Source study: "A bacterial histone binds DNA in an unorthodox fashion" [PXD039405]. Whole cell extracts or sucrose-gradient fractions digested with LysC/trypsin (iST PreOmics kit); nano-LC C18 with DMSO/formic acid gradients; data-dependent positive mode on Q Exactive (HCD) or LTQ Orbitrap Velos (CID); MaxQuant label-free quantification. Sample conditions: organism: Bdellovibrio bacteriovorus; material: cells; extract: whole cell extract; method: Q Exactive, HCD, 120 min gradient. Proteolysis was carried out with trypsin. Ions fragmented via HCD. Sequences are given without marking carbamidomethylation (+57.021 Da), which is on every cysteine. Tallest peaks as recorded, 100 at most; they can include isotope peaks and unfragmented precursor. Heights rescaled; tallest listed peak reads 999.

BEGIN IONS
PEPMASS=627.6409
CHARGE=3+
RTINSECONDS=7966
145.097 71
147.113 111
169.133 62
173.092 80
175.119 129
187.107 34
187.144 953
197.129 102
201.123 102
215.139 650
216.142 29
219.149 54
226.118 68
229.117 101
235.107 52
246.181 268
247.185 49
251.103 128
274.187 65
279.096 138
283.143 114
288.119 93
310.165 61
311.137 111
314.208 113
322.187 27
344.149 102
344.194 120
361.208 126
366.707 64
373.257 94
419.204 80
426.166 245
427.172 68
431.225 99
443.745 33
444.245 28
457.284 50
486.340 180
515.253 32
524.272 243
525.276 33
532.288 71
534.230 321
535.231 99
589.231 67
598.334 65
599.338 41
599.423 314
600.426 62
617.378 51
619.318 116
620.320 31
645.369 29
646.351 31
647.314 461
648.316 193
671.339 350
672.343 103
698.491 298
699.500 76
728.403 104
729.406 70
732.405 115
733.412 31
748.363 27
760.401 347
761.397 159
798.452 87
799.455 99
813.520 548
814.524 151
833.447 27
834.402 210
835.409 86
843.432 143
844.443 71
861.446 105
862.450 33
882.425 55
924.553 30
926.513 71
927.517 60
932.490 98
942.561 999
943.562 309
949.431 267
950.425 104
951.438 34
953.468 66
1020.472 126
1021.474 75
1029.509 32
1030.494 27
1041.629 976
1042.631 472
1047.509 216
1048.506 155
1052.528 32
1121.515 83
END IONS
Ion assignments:
m/z 647.314: b5
m/z 671.339: y5
m/z 760.401: b6
m/z 534.230: b4
m/z 246.181: y2
m/z 949.431: y7
m/z 426.166: internal DYF
m/z 524.272: y4
m/z 1047.509: b9
m/z 834.402: y6
m/z 648.316: b5 iso1
m/z 1048.506: b9 iso1
m/z 843.432: b7-18
m/z 1020.472: y8
m/z 361.208: y3
m/z 619.318: a5
m/z 732.405: a6
m/z 147.113: y1
m/z 861.446: b7
m/z 672.343: y5 iso1
m/z 535.231: b4 iso1
m/z 431.225: b7(2+)
m/z 932.490: b8
m/z 288.119: internal TAD
m/z 835.409: y6 iso1
m/z 1121.515: y9
m/z 419.204: b3
m/z 1021.474: y8 iso1
m/z 844.443: b7-18 iso1
m/z 532.288: internal FRDI
m/z 427.172: internal DYF iso1
m/z 589.231: internal DYFY
m/z 235.107: a2
m/z 247.185: y2 iso1
m/z 862.450: b7 iso1
m/z 525.276: y4 iso1
m/z 515.253: b9-18(2+)
m/z 1029.509: b9-18
m/z 620.320: a5 iso1
m/z 733.412: a6 iso1
m/z 833.447: a7
Interpretation: DFRDILTADYFYDVK
Estimated probability: 99%
Next best: none
PTMs: none
Mass error: +0.9 ppm
Cleavages seen: 12 of 14
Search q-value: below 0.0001
From protein: DUF1585 domain-containing protein (Bd2532, Q6MK78)
Location: 114-128
Probably co-isolated: TLVEDVLLVVR (2+), giving y1 175.119, b2 215.139, y2 274.187, b3 314.208, y3 373.257, y4 486.340, y5 599.423, y6 698.491, y7 813.520, y8 942.561, y9 1041.629